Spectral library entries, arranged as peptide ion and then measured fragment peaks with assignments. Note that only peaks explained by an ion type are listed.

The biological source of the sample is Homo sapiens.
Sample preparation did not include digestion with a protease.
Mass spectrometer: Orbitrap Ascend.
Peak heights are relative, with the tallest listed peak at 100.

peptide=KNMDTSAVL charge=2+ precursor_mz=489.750
(748.329,100) [b7], (847.402,55) [b8], (132.102,23) [y1], (819.408,17) [a8],
(659.283,13) [b6-H2O], (730.321,13) [b7-H2O], (231.170,11) [y2], (677.293,10) [b6],
(731.308,9) [b7-NH3], (226.119,7) [b2-NH3], (365.663,6) [b7-H2O²⁺], (330.143,4) [b6-H2O²⁺],
(590.260,3) [b5]
Conf.: 99%

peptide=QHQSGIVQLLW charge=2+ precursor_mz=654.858
(878.448,100) [b8], (991.529,71) [b9], (750.386,41) [b7], (860.440,31) [b8-H2O],
(651.321,28) [b6], (1104.625,26) [b10], (318.181,19) [y2], (861.426,19) [b8-NH3],
(205.097,19) [y1], (974.508,17) [b9-NH3], (973.524,9) [b9-H2O], (228.135,9) [internal VQ],
(487.265,9) [b9-H2O²⁺], (159.092,7) [imm(W)], (634.293,6) [b6-NH3], (733.356,5) [b7-NH3],
(249.099,5) [b2-NH3], (394.184,5) [b3], (341.219,5) [internal IVQ], (732.381,5) [b7-H2O],
(266.125,4) [b2], (633.315,4) [b6-H2O], (242.151,4) [internal QL], (355.235,4) [internal QLL],
(367.186,4) [b7-NH3²⁺], (248.115,3) [b2-H2O]
Conf.: 99%

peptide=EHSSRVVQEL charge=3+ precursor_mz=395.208
(905.463,100) [b8-H2O], (795.415,91) [b7], (777.396,73) [b7-H2O], (923.469,56) [b8],
(249.099,56) [b2-H2O], (267.109,42) [b2], (339.670,35) [b6-H2O²⁺], (243.134,28) [y2-H2O],
(132.102,27) [y1], (348.674,25) [b6²⁺], (110.071,19) [imm(H)], (290.136,19) [b5-H2O²⁺],
(678.335,17) [b6-H2O], (696.341,17) [b6], (1034.500,12) [b9-H2O], (336.131,12) [b3-H2O],
(579.264,11) [b5-H2O]
Conf.: 99%

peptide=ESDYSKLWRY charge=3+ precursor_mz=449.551
(852.474,100) [y6], (637.346,95) [y4], (1015.537,86) [y7], (524.262,69) [y3],
(1130.565,56) [y8], (765.441,18) [y5], (609.300,14) [y9²⁺], (199.072,9) [b2-H2O],
(159.092,9) [imm(W)], (338.183,9) [y2]
Conf.: 99%

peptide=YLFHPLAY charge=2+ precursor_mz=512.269
(136.076,100) [imm(Y)], (253.118,64) [y2], (120.081,47) [imm(F)], (182.081,46) [y1],
(249.160,32) [a2], (463.256,20) [y4], (348.192,19) [y3-H2O], (747.384,14) [y6],
(842.456,12) [b7], (771.421,11) [b6], (235.107,10) [y2-H2O], (561.281,9) [b4]
Conf.: 95%